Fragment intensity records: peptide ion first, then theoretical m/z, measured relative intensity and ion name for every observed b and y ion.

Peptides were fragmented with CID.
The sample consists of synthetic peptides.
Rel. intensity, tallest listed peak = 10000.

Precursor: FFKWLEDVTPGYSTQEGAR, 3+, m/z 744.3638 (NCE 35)
(533.25, 10000) (y10++);(533.27, 10000) (b8++);(583.78, 6304) (y11++);(583.80, 6304) (b9++);(1065.50, 5752) (y10);
(1065.54, 5752) (b8);(1166.54, 5366) (y11);(1166.59, 5366) (b9);(661.33, 986) (y6);(968.44, 811) (y9);
(911.42, 572) (y8);(560.28, 539) (y5);(432.22, 499) (y4);(785.88, 471) (b13++);(722.40, 458) (b5);
(851.45, 388) (b6);(660.83, 350) (b11++);(900.44, 298) (b15++);(303.18, 288) (y3);(423.24, 284) (b3);
(966.47, 277) (b7);(836.41, 268) (b14++);(993.47, 263) (b17++);(632.32, 247) (b10++);(633.31, 234) (y12++);
(456.21, 191) (y8++);(1028.99, 155) (b18++);(690.82, 154) (y13++);(748.36, 147) (y7);(609.32, 141) (b4);
(904.93, 102) (y16++);(1042.51, 70) (y18++);(1320.66, 69) (b11);(374.68, 65) (y7++);(295.14, 53) (b2);
(755.34, 41) (y14++);(246.16, 37) (y2);(811.89, 37) (y15++);(1570.76, 36) (b13);(331.17, 36) (y6++);
(1483.73, 32) (b12);(1263.64, 17) (b10);(426.23, 14) (b6++);(305.16, 10) (b4++)

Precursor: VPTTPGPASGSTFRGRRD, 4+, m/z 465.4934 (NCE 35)
(487.58, 10000) (y14+++);(587.30, 5508) (y17+++);(436.23, 3757) (y12+++);(446.25, 3174) (y3);(554.95, 3103) (y16+++);
(521.27, 2194) (y15+++);(569.79, 1484) (y10++);(526.27, 1225) (y9++);(730.87, 1063) (y14++);(553.30, 1003) (b6);
(455.23, 830) (y13+++);(605.31, 665) (y11++);(197.13, 574) (b2);(380.20, 557) (y10+++);(653.83, 536) (y12++);
(399.22, 478) (b4);(454.25, 289) (y7++);(682.34, 269) (y13++);(721.39, 197) (b8);(351.18, 175) (y9+++);
(781.40, 172) (y15++);(497.76, 168) (y8++);(503.27, 145) (y4);(496.28, 133) (b5);(298.18, 123) (b3);
(332.18, 69) (y8+++);(831.92, 47) (y16++);(523.94, 38) (b16+++);(659.37, 35) (y5);(678.85, 32) (b14++);
(403.72, 32) (y6++);(403.87, 32) (y11+++);(303.17, 27) (y7+++);(134.04, 25) (y1);(707.36, 14) (b15++);
(808.42, 12) (b9);(330.19, 12) (y5++);(865.44, 9) (b10);(252.14, 8) (y4++);(290.15, 5) (y2);
(785.41, 4) (b16++);(952.47, 2) (b11);(650.35, 2) (b7)

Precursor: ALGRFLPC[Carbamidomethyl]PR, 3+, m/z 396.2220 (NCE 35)
(329.71, 10000) (b6++);(529.26, 9888) (y4);(501.77, 9736) (y8++);(265.13, 7207) (y4++);(658.40, 2935) (b6);
(185.13, 1608) (b2);(545.32, 1475) (b5);(378.23, 1075) (b7++);(272.17, 907) (y2);(558.31, 903) (y9++);
(458.25, 769) (b8++);(432.20, 560) (y3);(273.16, 283) (b5++);(321.67, 93) (y5++);(506.77, 75) (b9++);
(473.26, 75) (y7++);(642.34, 68) (y5);(242.15, 48) (b3);(199.63, 42) (b4++);(136.59, 22) (y2++);
(789.41, 17) (y6);(216.60, 14) (y3++);(175.12, 10) (y1);(915.49, 5) (b8)

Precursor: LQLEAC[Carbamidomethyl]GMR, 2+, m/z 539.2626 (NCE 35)
(836.38, 10000) (y7);(242.15, 3652) (b2);(723.29, 3103) (y6);(594.25, 1643) (y5);(355.23, 1053) (b3);
(523.21, 914) (y4);(484.28, 773) (b4);(482.72, 636) (y8++);(363.18, 502) (y3);(903.41, 312) (b8);
(262.11, 261) (y4++);(715.34, 256) (b6);(555.31, 212) (b5);(418.69, 199) (y7++);(175.12, 140) (y1);
(306.16, 124) (y2);(772.37, 88) (b7);(964.43, 69) (y8);(362.15, 19) (y6++)